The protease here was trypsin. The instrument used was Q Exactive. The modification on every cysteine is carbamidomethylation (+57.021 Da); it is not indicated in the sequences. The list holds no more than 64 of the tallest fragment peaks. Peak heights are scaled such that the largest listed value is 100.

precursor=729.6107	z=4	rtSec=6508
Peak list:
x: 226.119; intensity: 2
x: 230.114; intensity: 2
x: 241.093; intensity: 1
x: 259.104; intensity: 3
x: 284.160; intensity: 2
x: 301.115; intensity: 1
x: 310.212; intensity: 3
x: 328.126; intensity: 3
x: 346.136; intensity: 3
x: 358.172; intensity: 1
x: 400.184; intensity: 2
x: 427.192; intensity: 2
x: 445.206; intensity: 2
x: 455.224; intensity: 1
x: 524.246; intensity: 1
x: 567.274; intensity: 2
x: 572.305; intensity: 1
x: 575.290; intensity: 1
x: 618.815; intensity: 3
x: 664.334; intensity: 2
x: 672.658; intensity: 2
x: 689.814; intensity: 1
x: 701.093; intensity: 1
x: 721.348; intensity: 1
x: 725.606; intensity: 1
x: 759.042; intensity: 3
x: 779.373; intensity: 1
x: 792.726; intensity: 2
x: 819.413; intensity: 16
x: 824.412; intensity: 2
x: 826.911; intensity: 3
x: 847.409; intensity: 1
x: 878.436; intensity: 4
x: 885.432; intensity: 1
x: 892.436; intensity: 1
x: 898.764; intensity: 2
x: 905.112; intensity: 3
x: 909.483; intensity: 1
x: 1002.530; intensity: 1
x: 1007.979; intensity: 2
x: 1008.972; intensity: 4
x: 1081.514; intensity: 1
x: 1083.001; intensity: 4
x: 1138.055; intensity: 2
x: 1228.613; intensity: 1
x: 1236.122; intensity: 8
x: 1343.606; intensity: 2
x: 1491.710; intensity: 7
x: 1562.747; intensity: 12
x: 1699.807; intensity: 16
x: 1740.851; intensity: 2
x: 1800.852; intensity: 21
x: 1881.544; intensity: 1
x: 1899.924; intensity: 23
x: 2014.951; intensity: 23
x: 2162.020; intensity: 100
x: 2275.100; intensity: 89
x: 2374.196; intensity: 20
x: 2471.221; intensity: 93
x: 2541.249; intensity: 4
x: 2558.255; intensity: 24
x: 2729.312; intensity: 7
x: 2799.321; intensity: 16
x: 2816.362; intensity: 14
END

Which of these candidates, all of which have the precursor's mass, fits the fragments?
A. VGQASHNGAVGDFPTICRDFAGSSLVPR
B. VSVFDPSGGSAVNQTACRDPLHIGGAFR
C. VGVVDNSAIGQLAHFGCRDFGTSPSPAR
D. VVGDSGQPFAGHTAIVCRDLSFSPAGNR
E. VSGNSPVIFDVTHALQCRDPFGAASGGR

E

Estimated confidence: 99%
Fragment matches: 575.290 y7; 819.413 y9; 689.814 y13^2; 1491.710 y14; 1562.747 y15; 1699.807 y16; 567.274 y16^3; 1800.852 y17; 1899.924 y18; 2014.951 y19; 1007.979 y19^2; 2162.020 y20; 1081.514 y20^2; 721.348 y20^3; 2275.100 y21; 1138.055 y21^2; 759.042 y21^3; 2471.221 y23; 1236.122 y23^2; 824.412 y23^3; 2558.255 y24; 2729.312 y26; 2816.362 y27; 358.172 b4; 445.206 b5; 847.409 b24^3; 2541.249 y24-NH3; 2799.321 y27-NH3; 226.119 b3-H2O; 427.192 b5-H2O; 524.246 b6-H2O; 230.114 internal AAS; 241.093 internal SGN-H2O; 259.104 internal SGN; 284.160 internal SPV; 310.212 internal PVI; 346.136 internal SGNS; 572.305 internal PVIFD